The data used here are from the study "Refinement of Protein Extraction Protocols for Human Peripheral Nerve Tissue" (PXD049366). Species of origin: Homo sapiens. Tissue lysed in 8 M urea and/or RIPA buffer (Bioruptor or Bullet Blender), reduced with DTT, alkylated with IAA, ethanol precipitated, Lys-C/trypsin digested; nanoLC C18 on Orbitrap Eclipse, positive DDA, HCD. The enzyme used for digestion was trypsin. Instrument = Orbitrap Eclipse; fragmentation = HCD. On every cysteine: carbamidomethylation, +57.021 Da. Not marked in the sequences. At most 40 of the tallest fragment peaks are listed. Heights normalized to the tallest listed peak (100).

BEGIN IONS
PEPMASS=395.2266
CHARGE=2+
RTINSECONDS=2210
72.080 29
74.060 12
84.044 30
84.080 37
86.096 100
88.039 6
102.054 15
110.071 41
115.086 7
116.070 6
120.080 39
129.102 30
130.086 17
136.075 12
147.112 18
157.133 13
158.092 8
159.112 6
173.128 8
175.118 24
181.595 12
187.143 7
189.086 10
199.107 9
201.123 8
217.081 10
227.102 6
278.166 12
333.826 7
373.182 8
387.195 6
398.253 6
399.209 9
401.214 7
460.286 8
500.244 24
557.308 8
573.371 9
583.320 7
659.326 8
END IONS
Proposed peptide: TDLATLR (toss-up); or SEIVSVR (long shot)
Measured neutral mass: 788.439 Da
Peak assignments (first sequence): [(175.118, "y1+"), (460.286, "y4+"), (573.371, "y5+"), (217.081, "b2+"), (158.092, "y1-NH3+"), (74.060, "a1+"), (189.086, "a2+"), (86.096, "L/I immonium"), (88.039, "D immonium")]